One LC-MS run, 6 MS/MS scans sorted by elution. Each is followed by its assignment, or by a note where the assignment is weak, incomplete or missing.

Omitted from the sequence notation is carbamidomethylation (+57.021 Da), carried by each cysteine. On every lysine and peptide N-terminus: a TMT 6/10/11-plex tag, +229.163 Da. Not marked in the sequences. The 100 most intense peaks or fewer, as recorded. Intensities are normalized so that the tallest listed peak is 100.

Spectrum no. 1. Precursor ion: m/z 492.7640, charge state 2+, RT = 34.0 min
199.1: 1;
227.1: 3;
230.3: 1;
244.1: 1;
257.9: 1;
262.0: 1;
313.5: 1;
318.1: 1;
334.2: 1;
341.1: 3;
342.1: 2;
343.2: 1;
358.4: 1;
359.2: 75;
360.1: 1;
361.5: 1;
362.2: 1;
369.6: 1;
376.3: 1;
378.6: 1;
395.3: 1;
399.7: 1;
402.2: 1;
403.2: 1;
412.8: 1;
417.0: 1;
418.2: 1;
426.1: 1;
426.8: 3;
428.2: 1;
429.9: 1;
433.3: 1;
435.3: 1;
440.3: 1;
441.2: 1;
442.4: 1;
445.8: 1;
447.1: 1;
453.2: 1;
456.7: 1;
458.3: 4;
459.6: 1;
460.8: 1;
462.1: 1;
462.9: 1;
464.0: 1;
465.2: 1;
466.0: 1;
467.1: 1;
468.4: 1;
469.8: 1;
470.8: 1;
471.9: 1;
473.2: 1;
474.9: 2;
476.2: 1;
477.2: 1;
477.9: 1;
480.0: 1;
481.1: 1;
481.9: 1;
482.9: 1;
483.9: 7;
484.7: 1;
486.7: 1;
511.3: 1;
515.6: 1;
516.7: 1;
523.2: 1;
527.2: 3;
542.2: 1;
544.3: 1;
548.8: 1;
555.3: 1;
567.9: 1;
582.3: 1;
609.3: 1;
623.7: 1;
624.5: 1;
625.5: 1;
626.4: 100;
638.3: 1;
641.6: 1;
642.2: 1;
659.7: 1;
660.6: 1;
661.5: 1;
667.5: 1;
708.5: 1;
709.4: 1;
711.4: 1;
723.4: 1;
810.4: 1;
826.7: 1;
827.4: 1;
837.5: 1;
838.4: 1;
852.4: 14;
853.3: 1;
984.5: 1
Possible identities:
#1 LDPAPEN (85%)
Explained intensity: 85%
Fragment assignments: 359.2 -> y3, 527.2 -> y5, 458.3 -> b2, 626.4 -> b4, 852.4 -> b6, 341.1 -> y3-H2O, 483.9 -> p-H2O(2+), 360.1 -> y3 13C, 853.3 -> b6 13C

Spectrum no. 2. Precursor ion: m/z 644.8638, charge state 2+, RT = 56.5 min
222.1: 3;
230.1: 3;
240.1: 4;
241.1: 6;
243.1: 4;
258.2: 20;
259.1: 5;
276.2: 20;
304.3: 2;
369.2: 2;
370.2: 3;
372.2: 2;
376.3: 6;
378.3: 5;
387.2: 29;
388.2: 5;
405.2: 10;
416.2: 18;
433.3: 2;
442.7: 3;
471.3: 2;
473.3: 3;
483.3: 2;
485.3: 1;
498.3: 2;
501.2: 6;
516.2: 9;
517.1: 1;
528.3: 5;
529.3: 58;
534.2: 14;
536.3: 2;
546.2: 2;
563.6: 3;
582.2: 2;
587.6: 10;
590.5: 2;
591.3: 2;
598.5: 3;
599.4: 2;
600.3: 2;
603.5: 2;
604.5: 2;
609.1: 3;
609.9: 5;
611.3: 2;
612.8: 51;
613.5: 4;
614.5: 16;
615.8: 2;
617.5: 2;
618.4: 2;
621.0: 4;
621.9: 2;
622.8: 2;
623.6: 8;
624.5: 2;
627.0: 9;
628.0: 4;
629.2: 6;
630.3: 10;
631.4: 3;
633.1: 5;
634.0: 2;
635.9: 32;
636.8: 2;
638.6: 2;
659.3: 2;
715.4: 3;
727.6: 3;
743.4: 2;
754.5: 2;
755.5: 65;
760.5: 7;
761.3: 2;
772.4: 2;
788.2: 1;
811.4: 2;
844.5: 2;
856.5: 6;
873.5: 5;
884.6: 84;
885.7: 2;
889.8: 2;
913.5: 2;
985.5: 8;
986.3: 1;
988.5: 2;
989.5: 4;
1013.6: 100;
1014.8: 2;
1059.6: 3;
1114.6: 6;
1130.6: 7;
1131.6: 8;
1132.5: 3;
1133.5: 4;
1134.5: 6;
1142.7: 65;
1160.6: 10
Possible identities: unassigned

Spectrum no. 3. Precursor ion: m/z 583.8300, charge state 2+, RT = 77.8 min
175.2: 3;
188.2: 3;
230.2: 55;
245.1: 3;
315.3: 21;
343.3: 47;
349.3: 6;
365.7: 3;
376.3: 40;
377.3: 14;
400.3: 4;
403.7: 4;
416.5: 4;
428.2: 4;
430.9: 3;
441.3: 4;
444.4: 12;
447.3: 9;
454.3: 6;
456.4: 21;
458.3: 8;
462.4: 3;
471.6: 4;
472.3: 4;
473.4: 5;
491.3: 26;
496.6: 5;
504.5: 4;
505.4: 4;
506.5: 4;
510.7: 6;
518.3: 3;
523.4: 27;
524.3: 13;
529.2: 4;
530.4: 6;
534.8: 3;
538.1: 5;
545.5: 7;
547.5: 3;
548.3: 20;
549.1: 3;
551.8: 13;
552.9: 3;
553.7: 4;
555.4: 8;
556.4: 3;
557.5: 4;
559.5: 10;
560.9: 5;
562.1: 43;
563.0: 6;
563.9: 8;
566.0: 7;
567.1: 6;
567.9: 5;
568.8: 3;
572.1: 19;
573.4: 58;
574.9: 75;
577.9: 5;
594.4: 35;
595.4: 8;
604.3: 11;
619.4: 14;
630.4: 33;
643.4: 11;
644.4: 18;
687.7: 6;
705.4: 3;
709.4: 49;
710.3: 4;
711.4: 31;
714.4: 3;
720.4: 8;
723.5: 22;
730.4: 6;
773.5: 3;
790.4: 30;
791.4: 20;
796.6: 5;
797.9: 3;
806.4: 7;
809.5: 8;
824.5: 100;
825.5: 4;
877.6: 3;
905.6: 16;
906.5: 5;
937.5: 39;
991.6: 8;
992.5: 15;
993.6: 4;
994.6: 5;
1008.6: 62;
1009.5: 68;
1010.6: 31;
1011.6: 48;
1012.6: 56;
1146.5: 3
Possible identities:
#1 FFANPVSR (95%)
Explained intensity: 17%
Fragment assignments: 175.2 -> y1, 458.3 -> y4, 572.1 -> y5, 643.4 -> y6, 790.4 -> y7, 709.4 -> b4, 806.4 -> b5, 905.6 -> b6, 992.5 -> b7, 245.1 -> y2-NH3, 441.3 -> y4-NH3, 773.5 -> y7-NH3, 349.3 -> a1, 574.9 -> p-H2O(2+), 710.3 -> b4 13C, 906.5 -> b6 13C, 993.6 -> b7 13C

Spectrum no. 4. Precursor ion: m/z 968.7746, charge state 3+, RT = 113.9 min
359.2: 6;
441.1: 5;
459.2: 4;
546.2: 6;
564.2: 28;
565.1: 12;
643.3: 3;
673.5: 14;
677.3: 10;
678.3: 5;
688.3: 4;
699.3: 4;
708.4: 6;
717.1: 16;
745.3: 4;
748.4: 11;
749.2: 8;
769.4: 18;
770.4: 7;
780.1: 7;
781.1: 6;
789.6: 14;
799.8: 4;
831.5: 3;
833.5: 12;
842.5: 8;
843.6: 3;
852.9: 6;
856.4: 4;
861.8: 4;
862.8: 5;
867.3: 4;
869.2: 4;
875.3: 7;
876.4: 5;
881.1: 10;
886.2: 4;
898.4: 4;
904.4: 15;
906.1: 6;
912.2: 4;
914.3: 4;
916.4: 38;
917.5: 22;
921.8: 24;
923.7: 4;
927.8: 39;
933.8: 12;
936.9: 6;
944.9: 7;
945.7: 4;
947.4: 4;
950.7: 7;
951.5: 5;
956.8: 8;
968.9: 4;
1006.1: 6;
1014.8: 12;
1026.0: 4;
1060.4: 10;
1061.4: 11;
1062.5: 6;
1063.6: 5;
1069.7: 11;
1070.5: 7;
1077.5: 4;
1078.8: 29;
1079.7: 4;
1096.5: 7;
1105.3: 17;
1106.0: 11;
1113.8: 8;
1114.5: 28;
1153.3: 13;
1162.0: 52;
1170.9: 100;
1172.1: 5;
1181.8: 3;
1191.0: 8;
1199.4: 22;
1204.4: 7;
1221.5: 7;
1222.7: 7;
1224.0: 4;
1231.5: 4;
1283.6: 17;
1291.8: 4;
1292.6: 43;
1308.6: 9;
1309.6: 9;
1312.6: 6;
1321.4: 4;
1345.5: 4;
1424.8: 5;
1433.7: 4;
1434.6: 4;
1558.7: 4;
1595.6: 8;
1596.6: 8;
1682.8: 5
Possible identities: no confident match

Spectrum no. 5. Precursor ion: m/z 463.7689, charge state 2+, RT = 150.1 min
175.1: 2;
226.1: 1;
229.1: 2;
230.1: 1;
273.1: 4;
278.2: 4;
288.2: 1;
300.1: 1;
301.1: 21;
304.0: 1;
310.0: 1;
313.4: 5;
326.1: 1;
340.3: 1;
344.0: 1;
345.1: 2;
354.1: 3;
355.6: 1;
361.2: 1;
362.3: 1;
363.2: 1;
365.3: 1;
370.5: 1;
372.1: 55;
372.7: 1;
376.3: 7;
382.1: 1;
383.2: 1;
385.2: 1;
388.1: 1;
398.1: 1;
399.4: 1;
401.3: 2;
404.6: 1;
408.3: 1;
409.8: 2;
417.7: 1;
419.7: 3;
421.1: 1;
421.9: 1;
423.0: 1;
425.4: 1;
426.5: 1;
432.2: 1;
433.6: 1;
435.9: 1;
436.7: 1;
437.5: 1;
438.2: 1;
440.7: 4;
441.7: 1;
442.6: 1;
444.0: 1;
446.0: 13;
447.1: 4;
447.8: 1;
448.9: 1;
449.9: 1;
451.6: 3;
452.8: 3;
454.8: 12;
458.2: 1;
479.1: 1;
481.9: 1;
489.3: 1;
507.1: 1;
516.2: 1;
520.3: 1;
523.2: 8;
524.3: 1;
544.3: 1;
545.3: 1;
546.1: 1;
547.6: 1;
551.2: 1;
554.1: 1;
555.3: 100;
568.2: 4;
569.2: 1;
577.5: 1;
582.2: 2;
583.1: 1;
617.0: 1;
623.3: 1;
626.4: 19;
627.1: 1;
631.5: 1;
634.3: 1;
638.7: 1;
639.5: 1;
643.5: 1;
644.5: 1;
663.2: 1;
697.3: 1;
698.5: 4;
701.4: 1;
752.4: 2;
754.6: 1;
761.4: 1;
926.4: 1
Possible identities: unassigned

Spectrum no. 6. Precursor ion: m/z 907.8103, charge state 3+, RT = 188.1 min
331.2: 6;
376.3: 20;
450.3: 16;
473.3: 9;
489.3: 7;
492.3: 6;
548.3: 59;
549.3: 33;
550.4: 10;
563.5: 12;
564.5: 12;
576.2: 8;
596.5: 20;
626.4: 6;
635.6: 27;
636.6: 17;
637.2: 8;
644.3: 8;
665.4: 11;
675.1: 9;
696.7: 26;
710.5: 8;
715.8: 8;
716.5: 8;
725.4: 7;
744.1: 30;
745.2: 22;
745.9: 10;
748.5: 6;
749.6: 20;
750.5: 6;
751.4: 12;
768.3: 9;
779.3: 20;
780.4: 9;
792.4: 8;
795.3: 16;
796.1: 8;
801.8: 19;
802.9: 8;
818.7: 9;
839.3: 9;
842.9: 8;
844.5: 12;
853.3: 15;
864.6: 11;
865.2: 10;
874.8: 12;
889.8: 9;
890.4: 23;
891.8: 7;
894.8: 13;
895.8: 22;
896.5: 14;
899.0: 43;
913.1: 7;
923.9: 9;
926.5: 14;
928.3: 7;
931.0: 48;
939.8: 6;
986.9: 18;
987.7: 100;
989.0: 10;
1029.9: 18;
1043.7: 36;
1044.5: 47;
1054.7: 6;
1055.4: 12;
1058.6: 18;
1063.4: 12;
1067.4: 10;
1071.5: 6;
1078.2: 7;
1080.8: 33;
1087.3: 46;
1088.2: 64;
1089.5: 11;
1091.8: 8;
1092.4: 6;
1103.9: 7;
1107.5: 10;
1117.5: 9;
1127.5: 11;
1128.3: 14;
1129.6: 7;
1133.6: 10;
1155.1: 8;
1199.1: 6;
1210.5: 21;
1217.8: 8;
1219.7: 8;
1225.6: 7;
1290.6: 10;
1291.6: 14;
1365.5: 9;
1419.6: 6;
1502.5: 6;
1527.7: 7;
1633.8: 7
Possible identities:
#1 IPFFDDVGAVTLQYFDTLFQR (90%)
Explained intensity: 14%
Fragment assignments: 450.3 -> y3, 563.5 -> y4, 779.3 -> y6, 926.5 -> y7, 1089.5 -> y8, 1217.8 -> y9, 801.8 -> y13(2+), 1290.6 -> b10, 696.7 -> b11(2+), 1029.9 -> b16(2+), 1210.5 -> b19(2+), 744.1 -> b12-H2O(2+), 780.4 -> y6 13C

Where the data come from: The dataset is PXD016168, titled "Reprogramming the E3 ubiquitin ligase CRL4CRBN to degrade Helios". This sample is of Homo sapiens origin. Sample conditions: run type: fraction series; strain: Jurkat; material: cells; health: T-cell acute lymphoblastic leukemia cell line; time: 4 hours; tmt channels: vehicle (DMSO) x3, ALV1 1 µM, ALV2 1 µM; fraction: 2. Digestion enzyme: trypsin. The fragmentation method was CID, and the measurements were made on Orbitrap Fusion Lumos. Fragment tolerance: 0.5 m/z.